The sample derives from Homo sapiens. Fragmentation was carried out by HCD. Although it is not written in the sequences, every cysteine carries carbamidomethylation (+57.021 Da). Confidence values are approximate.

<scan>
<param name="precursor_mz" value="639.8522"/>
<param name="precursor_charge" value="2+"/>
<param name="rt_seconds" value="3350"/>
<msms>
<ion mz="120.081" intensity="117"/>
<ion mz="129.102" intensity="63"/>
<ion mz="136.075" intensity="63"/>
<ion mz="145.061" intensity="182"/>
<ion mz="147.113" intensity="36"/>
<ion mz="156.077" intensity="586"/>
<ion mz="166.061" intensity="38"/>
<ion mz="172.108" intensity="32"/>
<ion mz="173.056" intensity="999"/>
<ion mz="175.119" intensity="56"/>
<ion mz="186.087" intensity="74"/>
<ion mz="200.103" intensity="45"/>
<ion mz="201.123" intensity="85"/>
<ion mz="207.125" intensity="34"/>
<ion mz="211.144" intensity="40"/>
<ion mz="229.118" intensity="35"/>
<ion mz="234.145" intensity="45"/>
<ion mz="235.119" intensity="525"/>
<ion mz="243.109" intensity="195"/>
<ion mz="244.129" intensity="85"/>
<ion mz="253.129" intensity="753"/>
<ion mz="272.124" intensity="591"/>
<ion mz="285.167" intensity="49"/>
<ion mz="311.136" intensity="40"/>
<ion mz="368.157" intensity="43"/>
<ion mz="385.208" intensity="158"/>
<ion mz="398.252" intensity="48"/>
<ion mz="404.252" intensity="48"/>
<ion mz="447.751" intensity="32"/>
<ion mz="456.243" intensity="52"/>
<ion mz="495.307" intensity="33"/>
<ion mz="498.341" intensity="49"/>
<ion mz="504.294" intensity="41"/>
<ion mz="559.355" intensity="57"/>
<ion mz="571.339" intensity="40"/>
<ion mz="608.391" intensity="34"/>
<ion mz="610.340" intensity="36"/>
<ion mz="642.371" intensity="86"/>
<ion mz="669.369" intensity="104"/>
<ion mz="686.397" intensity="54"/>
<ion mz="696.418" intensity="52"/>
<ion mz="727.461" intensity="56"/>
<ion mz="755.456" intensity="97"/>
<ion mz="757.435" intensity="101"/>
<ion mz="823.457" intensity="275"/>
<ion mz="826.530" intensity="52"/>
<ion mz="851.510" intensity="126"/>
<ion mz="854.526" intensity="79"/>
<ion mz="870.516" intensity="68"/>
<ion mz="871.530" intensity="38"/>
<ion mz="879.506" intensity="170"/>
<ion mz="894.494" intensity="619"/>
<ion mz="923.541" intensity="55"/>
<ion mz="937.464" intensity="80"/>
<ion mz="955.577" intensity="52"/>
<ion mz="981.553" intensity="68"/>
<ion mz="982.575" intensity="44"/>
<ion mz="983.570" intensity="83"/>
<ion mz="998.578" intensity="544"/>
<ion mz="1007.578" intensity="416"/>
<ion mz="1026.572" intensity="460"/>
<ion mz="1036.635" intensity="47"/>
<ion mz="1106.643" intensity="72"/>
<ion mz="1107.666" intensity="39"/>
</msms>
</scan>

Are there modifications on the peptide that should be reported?
Yes, it bears carbamylation on the N-terminus.

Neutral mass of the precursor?
1277.690 Da; that is (m/z − 1.00728) times 2.

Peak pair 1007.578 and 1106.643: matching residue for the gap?
Observed 99.065, residue mass 99.068, matched to valine (V).

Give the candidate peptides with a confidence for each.
[Carbamyl]-EVLAGRPLFPH [confident, 99%]

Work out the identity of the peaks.
156.077	y1
253.129	y2
610.340	y5
823.457	y7
894.494	y8
447.751	y8++
1007.578	y9
504.294	y9++
1106.643	y10
173.056	b1
272.124	b2
385.208	b3
456.243	b4
669.369	b6
879.506	b8
1026.572	b9
235.119	y2-H2O
145.061	a1
244.129	a2
851.510	a8
998.578	a9
211.144	int PL
285.167	int AGR
398.252	int LAGR
120.081	F immonium

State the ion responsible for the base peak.
Peak m/z 173.056 -> b1: the first residue (E), charge 1+.

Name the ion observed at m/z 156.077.
The ion y1 accounts for m/z 156.077: the last residue (H), charge 1+.

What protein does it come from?
Heterogeneous nuclear ribonucleoprotein U (HNRNPU, Q00839), residues 437 to 447.